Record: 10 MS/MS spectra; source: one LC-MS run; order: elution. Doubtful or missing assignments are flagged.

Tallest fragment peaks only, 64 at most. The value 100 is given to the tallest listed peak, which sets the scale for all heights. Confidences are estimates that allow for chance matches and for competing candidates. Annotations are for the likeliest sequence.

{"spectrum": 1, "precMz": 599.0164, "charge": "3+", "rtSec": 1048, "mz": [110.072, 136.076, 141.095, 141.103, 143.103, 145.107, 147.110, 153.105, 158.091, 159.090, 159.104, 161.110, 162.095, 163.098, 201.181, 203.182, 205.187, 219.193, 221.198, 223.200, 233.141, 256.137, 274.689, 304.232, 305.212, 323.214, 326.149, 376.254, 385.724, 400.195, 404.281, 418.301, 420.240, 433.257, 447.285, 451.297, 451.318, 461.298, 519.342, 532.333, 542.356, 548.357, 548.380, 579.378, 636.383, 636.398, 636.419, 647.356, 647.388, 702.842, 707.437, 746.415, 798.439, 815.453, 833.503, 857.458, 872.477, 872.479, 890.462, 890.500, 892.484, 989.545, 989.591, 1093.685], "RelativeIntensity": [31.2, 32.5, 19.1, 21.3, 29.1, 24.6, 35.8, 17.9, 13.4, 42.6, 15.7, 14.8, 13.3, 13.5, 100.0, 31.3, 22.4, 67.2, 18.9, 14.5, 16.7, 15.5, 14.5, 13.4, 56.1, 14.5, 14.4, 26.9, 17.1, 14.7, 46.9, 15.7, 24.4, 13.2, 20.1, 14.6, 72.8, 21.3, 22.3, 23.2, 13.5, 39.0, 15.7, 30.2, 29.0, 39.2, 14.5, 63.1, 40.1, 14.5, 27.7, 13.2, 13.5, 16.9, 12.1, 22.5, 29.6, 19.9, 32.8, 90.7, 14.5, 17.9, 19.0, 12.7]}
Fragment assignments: y1 = 451.318, y3 = 579.378, y4 = 636.398, y5 = 707.437, b1 = 404.281, b2 = 461.298, b3 = 532.333, b4 = 647.356, b7 = 890.500, b8 = 989.545, b6-H2O = 815.453, b7-H2O = 872.477, cleaved tag = 305.212
Likeliest peptide: (+304.21)-VGADVSGVVAGGAK(+304.21) (0.99)
Chemical formula: C64[13C]14H135N21[15N]2O24
Source protein: Uncharacterized protein (DS421_19g665770, A0A6B9VBK0)
Measured neutral mass: 1794.027 Da
Residues whose order the peaks leave open: V5-G7, G12-A13

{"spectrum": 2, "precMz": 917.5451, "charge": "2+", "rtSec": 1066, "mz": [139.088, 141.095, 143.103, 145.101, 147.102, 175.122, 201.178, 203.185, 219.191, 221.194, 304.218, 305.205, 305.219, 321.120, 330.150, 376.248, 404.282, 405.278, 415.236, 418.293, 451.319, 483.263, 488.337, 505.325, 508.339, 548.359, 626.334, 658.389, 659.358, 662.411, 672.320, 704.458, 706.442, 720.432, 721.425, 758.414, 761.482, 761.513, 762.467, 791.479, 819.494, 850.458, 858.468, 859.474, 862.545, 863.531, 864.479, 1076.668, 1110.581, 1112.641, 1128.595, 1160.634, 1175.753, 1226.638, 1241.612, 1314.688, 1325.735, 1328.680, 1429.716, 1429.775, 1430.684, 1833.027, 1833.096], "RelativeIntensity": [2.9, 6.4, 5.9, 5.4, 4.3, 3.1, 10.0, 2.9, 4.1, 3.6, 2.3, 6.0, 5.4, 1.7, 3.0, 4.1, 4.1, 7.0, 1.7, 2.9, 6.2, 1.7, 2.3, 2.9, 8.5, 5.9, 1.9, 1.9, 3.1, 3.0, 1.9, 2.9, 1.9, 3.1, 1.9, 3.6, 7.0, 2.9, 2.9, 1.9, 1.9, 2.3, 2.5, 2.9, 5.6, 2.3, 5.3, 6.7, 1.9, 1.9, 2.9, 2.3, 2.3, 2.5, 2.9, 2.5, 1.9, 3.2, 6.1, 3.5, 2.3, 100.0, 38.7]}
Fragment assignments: y1 = 451.319, y2 = 508.339, y4 = 704.458, y5 = 761.482, y6 = 862.545, y8 = 1076.668, y9 = 1175.753, b4 = 659.358, b6 = 859.474, b9-H2O = 1112.641
Likeliest peptide: (+304.21)-PGAEVTITGPVGK(+304.21) (0.90)
Chemical formula: C68[13C]14H140N20[15N]2O24
Source protein: Ferredoxin--NADP reductase, chloroplastic (Ahy_A01g003976, A0A445EUV7)
Measured neutral mass: 1833.076 Da
Residues whose order the peaks leave open: P1-E4, P10-V11

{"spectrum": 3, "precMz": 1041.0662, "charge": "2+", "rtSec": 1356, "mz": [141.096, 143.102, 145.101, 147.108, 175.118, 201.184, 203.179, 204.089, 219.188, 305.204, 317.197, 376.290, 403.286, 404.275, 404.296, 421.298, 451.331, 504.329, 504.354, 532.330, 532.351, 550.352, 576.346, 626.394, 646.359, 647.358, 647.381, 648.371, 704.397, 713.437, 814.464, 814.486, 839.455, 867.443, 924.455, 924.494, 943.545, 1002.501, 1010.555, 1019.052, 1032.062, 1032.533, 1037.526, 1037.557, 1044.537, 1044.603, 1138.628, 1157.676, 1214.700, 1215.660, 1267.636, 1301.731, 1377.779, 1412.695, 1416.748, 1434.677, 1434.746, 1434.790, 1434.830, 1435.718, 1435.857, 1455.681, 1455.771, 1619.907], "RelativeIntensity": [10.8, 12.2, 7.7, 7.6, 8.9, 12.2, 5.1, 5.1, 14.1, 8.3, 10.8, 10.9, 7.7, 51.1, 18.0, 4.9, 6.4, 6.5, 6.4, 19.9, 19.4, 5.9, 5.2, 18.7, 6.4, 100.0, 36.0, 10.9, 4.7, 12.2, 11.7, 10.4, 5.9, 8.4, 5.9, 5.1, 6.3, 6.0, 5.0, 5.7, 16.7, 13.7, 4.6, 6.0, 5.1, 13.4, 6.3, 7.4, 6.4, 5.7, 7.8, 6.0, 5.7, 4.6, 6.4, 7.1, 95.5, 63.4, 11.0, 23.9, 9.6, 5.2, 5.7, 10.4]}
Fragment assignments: y1 = 175.118, y3 = 317.197, y6 = 626.394, y7 = 713.437, y8 = 814.486, y14 = 1434.746, b1 = 404.275, b2 = 532.330, b3 = 647.358, b4 = 704.397, b5 = 867.443, b6 = 924.455, b7 = 1037.557, b9 = 1267.636, y14-H2O = 1416.748, a1 = 376.290, a2 = 504.354, a5 = 839.455, precursor-H2O^2+ = 1032.062, precursor-NH3^2+ = 1032.533
Likeliest peptide: (+304.21)-VQN(+0.98)GYGLTETSPVIAAR (0.99)
Chemical formula: C84[13C]7H149N24[15N]O30
Measured neutral mass: 2080.118 Da
Residues whose order the peaks leave open: T8-E9, P12-I14

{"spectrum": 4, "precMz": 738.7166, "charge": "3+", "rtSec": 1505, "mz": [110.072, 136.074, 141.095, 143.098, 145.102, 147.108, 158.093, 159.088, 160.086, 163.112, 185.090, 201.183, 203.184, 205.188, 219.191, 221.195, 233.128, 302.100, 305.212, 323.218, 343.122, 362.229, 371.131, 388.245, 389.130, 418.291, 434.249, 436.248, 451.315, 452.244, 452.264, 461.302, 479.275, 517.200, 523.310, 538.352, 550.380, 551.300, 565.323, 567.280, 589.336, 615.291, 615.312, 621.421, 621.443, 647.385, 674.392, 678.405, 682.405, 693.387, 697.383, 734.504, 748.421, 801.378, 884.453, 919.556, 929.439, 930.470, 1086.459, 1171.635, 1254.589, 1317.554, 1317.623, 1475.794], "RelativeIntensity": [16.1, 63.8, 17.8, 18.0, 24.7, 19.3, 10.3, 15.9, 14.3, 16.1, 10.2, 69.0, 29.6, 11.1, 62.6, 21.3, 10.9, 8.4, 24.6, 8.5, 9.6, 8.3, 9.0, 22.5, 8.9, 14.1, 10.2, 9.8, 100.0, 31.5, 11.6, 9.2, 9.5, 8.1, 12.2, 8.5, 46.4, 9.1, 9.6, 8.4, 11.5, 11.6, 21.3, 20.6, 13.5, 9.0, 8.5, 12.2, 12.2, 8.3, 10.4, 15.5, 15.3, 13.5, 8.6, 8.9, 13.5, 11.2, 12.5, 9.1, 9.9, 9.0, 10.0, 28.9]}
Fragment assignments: y1 = 451.315, y2 = 550.380, y3 = 621.421, y4 = 734.504, b1 = 452.244, b2 = 615.312, b3 = 801.378, b4 = 929.439, b8 = 1317.554, int. WQSN(+0.98) = 517.200, imm. Y = 136.074, imm. W = 159.088, cleaved tag = 305.212
Likeliest peptide: (+304.21)-M(+15.99)YWQSN(+0.98)GEYLAVK(+304.21) (0.90)
Chemical formula: C87[13C]14H152N22[15N]2O29S
Measured neutral mass: 2213.128 Da
Residues whose order the peaks leave open: S5-E8

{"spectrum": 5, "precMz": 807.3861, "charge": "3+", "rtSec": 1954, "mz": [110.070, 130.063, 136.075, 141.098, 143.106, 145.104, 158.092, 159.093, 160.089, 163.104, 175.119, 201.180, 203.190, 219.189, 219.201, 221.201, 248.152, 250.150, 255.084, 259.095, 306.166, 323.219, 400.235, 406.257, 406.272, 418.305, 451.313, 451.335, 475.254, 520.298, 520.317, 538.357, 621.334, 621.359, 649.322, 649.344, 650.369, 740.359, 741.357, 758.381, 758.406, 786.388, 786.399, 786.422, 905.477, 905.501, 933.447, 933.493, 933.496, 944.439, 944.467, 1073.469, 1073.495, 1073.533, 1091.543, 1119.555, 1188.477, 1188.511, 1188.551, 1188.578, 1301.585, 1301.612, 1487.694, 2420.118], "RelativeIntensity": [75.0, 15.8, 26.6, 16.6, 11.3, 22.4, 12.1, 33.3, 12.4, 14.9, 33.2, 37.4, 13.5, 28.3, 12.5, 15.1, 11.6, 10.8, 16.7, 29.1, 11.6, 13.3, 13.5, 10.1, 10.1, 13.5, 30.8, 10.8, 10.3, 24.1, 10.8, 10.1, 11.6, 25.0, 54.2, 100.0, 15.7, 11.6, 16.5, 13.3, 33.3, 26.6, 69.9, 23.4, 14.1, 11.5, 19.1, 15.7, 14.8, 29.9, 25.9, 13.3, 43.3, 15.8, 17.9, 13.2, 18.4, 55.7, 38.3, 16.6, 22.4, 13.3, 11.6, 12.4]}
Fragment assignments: y1 = 175.119, y6 = 740.359, y8 = 944.439, y9 = 1073.495, y10 = 1188.511, y11 = 1301.612, y12 = 1487.694, b1 = 406.257, b2 = 520.298, b3 = 649.344, b4 = 786.399, b6 = 1119.555, y1-NH3 = 158.092, b13-NH3^2+ = 933.447, a3 = 621.359, a4 = 758.406, imm. H = 110.070, imm. Y = 136.075, imm. W = 159.093
Likeliest peptide: (+304.21)-TNEHFWLN(+0.98)EGFTTYAER (0.99)
Chemical formula: C103[13C]7H154N27[15N]O34
Measured neutral mass: 2419.136 Da
Residues whose order the peaks leave open: G10-F11, T12-E16

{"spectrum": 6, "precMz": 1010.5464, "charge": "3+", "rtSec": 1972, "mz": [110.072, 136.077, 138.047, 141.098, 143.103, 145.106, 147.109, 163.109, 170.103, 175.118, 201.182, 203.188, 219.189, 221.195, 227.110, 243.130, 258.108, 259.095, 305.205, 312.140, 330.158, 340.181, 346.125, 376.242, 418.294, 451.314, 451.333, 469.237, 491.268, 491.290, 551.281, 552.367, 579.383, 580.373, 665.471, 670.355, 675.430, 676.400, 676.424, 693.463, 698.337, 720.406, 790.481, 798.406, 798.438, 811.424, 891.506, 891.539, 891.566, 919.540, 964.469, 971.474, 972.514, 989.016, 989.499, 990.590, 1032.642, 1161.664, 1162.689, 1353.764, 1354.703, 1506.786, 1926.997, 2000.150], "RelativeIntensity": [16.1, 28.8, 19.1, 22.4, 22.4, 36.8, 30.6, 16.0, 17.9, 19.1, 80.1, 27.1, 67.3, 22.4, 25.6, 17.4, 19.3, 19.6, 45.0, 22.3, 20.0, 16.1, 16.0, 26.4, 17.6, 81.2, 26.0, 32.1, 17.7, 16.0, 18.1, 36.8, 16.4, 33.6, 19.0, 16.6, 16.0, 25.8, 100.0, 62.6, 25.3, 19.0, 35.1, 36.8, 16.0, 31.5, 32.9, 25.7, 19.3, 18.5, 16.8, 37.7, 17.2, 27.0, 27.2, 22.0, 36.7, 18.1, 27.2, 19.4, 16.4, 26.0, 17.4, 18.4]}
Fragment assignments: y1 = 451.314, y2 = 579.383, y3 = 676.424, y4 = 790.481, y5 = 891.506, y6 = 990.590, b2 = 580.373, b3 = 693.463, b5 = 919.540, b6 = 1032.642, b7 = 1161.664, b10 = 1506.786, b13 = 1926.997, a3 = 665.471, int. ESE = 346.125, imm. Y = 136.077
Likeliest peptide: K(+304.21)FLPELESEEYQELVTNPQK(+304.21) (0.98)
Chemical formula: C123[13C]14H217N31[15N]2O43
Measured neutral mass: 3028.617 Da
Residues whose order the peaks leave open: K1-F2, P4-E5, S8-E10, Y11-E13

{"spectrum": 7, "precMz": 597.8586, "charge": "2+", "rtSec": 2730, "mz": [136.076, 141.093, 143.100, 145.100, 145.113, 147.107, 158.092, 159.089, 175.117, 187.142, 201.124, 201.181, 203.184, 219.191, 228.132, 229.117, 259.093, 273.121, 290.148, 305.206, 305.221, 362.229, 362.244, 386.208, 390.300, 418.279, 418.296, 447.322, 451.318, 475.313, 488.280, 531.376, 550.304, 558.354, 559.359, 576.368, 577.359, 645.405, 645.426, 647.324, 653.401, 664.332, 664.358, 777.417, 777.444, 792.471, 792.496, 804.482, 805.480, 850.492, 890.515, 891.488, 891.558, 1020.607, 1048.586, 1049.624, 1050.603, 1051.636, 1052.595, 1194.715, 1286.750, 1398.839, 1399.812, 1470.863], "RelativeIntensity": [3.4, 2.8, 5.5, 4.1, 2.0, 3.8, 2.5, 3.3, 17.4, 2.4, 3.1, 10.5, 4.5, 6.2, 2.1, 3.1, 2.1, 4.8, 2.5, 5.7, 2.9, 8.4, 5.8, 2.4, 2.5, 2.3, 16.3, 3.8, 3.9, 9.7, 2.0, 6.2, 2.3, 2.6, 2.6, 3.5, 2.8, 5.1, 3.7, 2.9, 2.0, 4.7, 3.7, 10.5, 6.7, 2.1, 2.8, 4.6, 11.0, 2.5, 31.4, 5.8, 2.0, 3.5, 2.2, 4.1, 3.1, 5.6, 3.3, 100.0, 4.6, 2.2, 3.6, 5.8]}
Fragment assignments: y1 = 175.117, y2 = 290.148, y4 = 550.304, y5 = 664.332, y6 = 777.417, b1 = 418.296, b2 = 531.376, b3 = 645.426, b4 = 792.496, b6 = 1020.607, y1-NH3 = 158.092, y2-NH3 = 273.121, y3-NH3 = 386.208, y5-NH3 = 647.324, a1 = 390.300, precursor = 1194.715
Likeliest peptide: (+304.21)-LLNFLDR (0.95) / (+304.21)-LLNFVER (0.05)
The fragments do not clearly separate these candidates.
Chemical formula: C48[13C]7H91N14[15N]O14
Source protein: Alpha-xylosidase (Ahy_B05g076405, A0A444Z364)
Measured neutral mass: 1193.703 Da
Residues whose order the peaks leave open: none

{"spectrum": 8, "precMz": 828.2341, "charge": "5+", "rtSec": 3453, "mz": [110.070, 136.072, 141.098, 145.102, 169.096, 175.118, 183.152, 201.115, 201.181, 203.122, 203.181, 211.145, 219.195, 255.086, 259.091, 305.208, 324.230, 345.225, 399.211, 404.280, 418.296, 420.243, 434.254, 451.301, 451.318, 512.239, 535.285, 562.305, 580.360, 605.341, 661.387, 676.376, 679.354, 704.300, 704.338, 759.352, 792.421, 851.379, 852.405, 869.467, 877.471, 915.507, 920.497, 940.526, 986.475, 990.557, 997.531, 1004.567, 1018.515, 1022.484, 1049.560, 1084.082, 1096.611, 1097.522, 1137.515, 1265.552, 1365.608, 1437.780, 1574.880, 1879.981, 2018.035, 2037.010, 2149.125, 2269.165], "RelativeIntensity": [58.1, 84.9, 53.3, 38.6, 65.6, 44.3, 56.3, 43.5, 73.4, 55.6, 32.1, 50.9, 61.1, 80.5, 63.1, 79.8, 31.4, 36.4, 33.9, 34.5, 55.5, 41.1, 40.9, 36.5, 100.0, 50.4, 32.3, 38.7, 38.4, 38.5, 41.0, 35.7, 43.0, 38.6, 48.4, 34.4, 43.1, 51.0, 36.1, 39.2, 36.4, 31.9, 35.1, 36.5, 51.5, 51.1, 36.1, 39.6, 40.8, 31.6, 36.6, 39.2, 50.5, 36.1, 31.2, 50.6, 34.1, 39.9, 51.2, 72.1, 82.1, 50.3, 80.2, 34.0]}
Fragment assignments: y1 = 175.118, y5 = 704.300, y6 = 851.379, y10 = 1265.552, b1 = 420.243, b3 = 562.305, b8 = 997.531, b9 = 1096.611, b10^2+ = 605.341, b12 = 1437.780, b13 = 1574.880, b14^2+ = 869.467, b16 = 1879.981, b19^2+ = 1084.082, b18-H2O^2+ = 1018.515, b19-H2O = 2149.125, int. LPL = 324.230, imm. H = 110.070
Likeliest peptide: (+304.21)-DAALGAGHVLVEHYAASSLPLLLPAVEDGIFNDNWR at M+2 (0.85) / anything else (0.15)
Chemical formula: C181[13C]7H288N49[15N]O55
Measured neutral mass: 4136.134 Da (M+2 peak)
Residues whose order the peaks leave open: L4-H8, V11-E12, S17-L19, P20-V26, E27-I30, N32-W35

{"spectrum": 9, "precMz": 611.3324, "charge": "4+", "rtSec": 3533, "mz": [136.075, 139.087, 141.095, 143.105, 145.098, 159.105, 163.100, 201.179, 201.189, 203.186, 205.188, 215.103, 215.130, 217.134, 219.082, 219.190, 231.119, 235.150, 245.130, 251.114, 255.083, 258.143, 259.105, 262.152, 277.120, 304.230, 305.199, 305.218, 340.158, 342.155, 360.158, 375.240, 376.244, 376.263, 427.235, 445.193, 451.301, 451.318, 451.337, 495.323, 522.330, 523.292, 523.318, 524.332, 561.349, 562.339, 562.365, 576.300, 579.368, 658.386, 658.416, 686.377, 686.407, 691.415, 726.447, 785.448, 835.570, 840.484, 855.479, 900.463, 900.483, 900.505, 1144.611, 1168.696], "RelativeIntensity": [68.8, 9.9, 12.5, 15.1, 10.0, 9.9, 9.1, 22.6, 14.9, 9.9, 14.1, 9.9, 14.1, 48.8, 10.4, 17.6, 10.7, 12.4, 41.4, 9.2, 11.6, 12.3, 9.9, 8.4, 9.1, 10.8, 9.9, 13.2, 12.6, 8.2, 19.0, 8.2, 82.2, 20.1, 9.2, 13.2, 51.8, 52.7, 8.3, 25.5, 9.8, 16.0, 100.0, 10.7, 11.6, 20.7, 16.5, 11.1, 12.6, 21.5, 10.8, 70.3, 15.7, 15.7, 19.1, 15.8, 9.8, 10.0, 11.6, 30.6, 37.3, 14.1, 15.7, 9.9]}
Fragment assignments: no ion series assigned
Likeliest peptide: not identified
Measured neutral mass: 2441.300 Da

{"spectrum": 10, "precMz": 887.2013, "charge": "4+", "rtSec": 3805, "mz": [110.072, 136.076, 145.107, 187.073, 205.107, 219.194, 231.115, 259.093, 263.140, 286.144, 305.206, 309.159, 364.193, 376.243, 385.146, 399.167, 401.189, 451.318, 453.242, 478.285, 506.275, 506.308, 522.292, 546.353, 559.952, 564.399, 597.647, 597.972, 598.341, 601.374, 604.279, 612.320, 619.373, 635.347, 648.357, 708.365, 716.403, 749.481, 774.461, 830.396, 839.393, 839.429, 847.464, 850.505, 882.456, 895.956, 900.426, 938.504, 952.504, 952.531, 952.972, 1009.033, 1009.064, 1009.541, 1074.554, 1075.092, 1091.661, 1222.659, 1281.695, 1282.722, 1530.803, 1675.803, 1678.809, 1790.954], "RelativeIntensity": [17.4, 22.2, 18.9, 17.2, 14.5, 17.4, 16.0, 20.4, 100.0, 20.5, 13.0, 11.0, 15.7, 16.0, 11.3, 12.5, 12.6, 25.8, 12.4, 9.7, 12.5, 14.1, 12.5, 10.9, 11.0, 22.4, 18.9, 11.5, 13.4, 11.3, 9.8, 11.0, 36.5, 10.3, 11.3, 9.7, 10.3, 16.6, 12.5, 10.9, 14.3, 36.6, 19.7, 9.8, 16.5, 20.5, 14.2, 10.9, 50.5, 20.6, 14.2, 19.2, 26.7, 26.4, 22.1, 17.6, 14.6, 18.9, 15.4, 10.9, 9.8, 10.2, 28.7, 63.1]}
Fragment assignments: y2 = 263.140, y3 = 364.193, b4 = 619.373, b6 = 847.464, b14^2+ = 839.429, b14^3+ = 559.952, b15^2+ = 895.956, b15^3+ = 597.647, b16^2+ = 952.504, b16^3+ = 635.347, b17^2+ = 1009.033, b18^2+ = 1074.554, b13-H2O = 1530.803, a3 = 478.285, imm. H = 110.072, b17^2+ 13C = 1009.541
Likeliest peptide: (+304.21)-GGSIPMHTHPGATELLIMVEGEITAGFMTPF (0.90)
Chemical formula: C152[13C]7H249N38[15N]O46S3
Measured neutral mass: 3544.776 Da
Residues whose order the peaks leave open: G1-I4, P5-M6, H7-E14, V19-M28, P30-F31

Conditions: organism=Arachis hypogaea. The sample: run type: fraction series; material: shell; extract: high-pH reversed-phase peptide fraction; itraq channels: mixed treatment conditions. Digestion: trypsin. Acquisition was done on TripleTOF 5600.